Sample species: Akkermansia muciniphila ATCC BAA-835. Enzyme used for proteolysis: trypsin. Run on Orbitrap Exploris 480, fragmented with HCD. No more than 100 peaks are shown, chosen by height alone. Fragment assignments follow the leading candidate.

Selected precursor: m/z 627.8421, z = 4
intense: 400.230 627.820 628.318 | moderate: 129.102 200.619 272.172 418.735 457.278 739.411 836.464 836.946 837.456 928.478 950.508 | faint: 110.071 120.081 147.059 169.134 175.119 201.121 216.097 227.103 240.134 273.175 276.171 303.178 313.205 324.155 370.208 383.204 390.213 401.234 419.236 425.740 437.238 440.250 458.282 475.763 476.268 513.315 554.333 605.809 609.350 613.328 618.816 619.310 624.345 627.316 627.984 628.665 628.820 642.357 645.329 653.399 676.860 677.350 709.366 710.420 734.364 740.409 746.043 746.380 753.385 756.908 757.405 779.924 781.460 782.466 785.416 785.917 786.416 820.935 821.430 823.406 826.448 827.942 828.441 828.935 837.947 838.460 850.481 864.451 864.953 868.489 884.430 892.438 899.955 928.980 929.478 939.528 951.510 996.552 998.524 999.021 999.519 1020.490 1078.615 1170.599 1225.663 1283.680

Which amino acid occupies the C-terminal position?
R (arginine).

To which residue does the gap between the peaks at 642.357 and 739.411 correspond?
With a residue mass of 97.053, proline (P) matches the gap of 97.054.

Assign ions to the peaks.
| m/z | ion |
|---|---|
| 400.230 | y4 |
| 836.464 | y8 |
| 418.735 | y8++ |
| 739.411 | y7 |
| 200.619 | y4++ |
| 457.278 | b4 |
| 836.946 | b16++ |
| 928.478 | y18++ |
| 950.508 | y9 |
| 513.315 | y5 |
| 401.234 | y4 isotope |
| 928.980 | y18++ isotope |
| 785.416 | y14++ |
| 419.236 | y8++ isotope |
| 999.021 | b19++ isotope |
| 642.357 | y6 |
| 998.524 | b19++ |
| 781.460 | b8 |
| 740.409 | y7 isotope |
| 785.917 | y14++ isotope |
| 653.399 | b6 |
| 440.250 | b4-NH3 |
| 710.420 | b7 |
| 324.155 | int(PPE) |
| 276.171 | int(FK) |
| 864.451 | y16++ |
| 175.119 | y1 |
| 929.478 | y18++ 2nd isotope |
| 850.481 | b9-H2O |
| 951.510 | y9 isotope |
| 828.441 | b16-NH3++ |
| 303.178 | y3 |
| 868.489 | b9 |
| 996.552 | b11 |
| 999.519 | b19++ 2nd isotope |
| 370.208 | y7++ |
| 201.121 | y4++ isotope |
| 827.942 | b16-H2O++ |
| 864.953 | y16++ isotope |
| 756.908 | y13++ |
| 383.204 | y4-NH3 |
| 757.405 | y13++ isotope |
| 554.333 | b5 |
| 786.416 | y14++ 2nd isotope |
| 820.935 | y15++ |
| 120.081 | imm(F) |
| 624.345 | y6-H2O |
| 782.466 | b8 isotope |
| 458.282 | b4 isotope |
| 939.528 | b10 |
| 425.740 | b9-H2O++ |
| 1170.599 | b12 |
| 1283.680 | b13 |
| 821.430 | y15++ isotope |
| 390.213 | int(FKN) |
| 437.238 | int(PPEI) |
| 779.924 | b15++ |
| 1225.663 | y11 |
| 216.097 | int(SQ) |
| 227.103 | int(PE) |

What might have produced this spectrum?
KLSQPVGASAGC(pam)IFKNPPEIPAGR
Probability: 90%
Runners-up: -

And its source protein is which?
Multifunctional fusion protein (murB, B2UPW2), residues 673 to 696.

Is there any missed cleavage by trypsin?
2 (after K1 and K15).

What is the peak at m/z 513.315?
The signal at m/z 513.315 corresponds to y5, namely the last 5 residues (IPAGR), charge 1+.